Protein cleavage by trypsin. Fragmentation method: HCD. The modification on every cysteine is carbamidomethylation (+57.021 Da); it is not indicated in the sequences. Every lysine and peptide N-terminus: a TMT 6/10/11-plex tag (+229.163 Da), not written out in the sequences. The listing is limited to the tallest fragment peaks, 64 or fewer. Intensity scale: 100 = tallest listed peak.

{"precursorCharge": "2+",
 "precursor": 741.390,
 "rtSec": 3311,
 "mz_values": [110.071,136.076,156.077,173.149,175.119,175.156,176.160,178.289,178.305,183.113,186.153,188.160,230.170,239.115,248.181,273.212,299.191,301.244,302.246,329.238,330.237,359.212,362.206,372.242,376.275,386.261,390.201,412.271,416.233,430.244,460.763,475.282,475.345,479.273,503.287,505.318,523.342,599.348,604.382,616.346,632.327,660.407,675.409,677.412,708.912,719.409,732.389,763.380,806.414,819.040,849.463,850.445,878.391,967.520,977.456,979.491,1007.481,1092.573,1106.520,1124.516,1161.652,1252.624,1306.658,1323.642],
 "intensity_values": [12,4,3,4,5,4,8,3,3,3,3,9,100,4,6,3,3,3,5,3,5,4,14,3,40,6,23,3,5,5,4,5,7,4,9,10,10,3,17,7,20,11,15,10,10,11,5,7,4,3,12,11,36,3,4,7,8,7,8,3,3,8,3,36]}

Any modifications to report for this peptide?
None.

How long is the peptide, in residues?
Its length is 8 residues.

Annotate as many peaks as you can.
intact tag at 230.170, a1+ at 362.206, y1+ at 376.275, b1+ at 390.201, a2+ at 475.282, b2+ at 503.287, y2+ at 505.318, y3+ at 604.382, b3+ at 632.327, y4+ at 719.409, prec-H2O++ at 732.389, b4+ at 763.380, y5+ at 850.445, b5+ at 878.391, b6+ at 977.456, y6+ at 979.491, y7+ at 1092.573, b7+ at 1106.520

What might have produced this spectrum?
CLEMDVEK (confidence 0.99)

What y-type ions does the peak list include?
y1, y2, y3, y4, y5, y6 and y7.

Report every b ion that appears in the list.
b1, b2, b3, b4, b5, b6 and b7.

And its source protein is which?
Serine/threonine-protein kinase PAK 1 (PAK1, Q13153, Homo sapiens), residues 501 to 508 (other genes whose proteins hold it: 3).

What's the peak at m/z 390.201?
m/z 390.201: b1+, the first residue (C), charge 1+.